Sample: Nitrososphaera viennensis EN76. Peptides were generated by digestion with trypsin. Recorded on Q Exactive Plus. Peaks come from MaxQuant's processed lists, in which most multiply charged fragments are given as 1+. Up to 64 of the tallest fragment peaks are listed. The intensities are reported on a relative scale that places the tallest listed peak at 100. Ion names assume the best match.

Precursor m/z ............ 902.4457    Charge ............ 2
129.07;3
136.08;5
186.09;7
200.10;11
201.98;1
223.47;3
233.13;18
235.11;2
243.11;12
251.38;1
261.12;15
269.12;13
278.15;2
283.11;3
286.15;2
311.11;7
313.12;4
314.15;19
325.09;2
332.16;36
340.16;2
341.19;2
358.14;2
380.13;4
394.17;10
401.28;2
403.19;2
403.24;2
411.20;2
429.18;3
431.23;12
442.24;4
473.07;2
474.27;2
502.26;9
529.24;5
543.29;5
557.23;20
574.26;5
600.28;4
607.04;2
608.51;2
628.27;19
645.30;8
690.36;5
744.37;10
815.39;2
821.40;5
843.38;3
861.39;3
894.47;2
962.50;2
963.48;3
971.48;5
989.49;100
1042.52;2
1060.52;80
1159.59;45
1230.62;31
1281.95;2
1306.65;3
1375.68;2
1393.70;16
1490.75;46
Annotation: b2 = 129.07, immonium Y = 136.08, internal AN = 186.09, b3 = 200.10, internal PY-CO = 233.13, internal GAN = 243.11, internal PY = 261.12, a4 = 286.15, b4 = 314.15, internal PYA = 332.16, internal GANP = 340.16, y3 = 341.19, b5-NH3 = 394.17, b5 = 411.20, internal PYAV = 431.23, y4 = 442.24, internal PYAVA = 502.26, y5 = 543.29, b6-NH3 = 557.23, b6 = 574.26, b7-NH3 = 628.27, b7 = 645.30, y6 = 690.36, b8 = 744.37, b9 = 815.39, y7 = 821.40, y9-H2O = 971.48, y9 = 989.49, y10-H2O = 1042.52, y10 = 1060.52, y11 = 1159.59, y12 = 1230.62, y13-H2O = 1375.68, y13 = 1393.70, y14 = 1490.75
Proposed peptide: AGANPYAVAPAMFTTGHK - confident
PTMs: none; Precursor error: -0.3 ppm; Matched intensity: 87%; Bond coverage: 13 of 17; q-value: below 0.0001; Protein match: Isopentenyl phosphate kinase (NVIE_008070, A0A060HED0); Neutral mass: 1802.877 Da; Order not fixed by the main ion series: A1-G2, P10-A11, G16-K18